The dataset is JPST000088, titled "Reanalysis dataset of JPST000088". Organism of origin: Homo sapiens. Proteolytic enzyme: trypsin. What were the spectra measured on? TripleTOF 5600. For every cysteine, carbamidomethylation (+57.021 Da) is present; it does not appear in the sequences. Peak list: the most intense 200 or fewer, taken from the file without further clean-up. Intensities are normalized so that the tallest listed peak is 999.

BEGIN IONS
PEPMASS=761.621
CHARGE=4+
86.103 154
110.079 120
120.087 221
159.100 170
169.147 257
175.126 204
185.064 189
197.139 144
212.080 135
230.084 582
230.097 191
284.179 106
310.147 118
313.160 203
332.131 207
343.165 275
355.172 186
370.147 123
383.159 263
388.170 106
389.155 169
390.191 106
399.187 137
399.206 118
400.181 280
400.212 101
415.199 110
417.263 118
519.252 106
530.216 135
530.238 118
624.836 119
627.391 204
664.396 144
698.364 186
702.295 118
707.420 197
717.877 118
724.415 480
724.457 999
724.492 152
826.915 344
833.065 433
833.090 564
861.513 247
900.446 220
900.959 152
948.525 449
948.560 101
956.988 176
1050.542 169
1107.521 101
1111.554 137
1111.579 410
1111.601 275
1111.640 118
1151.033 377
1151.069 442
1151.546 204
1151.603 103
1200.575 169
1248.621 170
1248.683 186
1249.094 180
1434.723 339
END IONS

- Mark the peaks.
  627.391 is y5 | 948.525 is y8 +SHP | 1111.579 is y9 +Y | 624.836 is y10^2 +H | 1434.723 is y11 +W | 717.877 is y11^2 | 826.915 is y13^2 +SM | 900.446 is y14^2 +F | 956.988 is y15^2 +L | 1107.521 is y17^2 +DW | 1151.033 is y18^2 +S | 1200.575 is y19^2 +V | 1249.094 is y20^2 +P | 833.065 is y20^3 | 343.165 is b3 +DNL | 400.181 is b4 +G | 707.420 is y6-17 | 383.159 is b4-17 | 530.216 is b5-17 | 399.187 is PVSD internal | 415.199 is DWL internal

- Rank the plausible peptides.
  DNLGFPVSDWLFSMWHYSHPPLLER 0.99

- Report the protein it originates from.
  CAAX prenyl protease 1 homolog (ZMPSTE24, O75844), residues 441 to 465.

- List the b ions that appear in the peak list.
  b3 and b4.

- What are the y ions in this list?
  y5, y8, y9, y10, y11, y13, y14, y15, y17, y18, y19 and y20.

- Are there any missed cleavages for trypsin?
  No site was missed.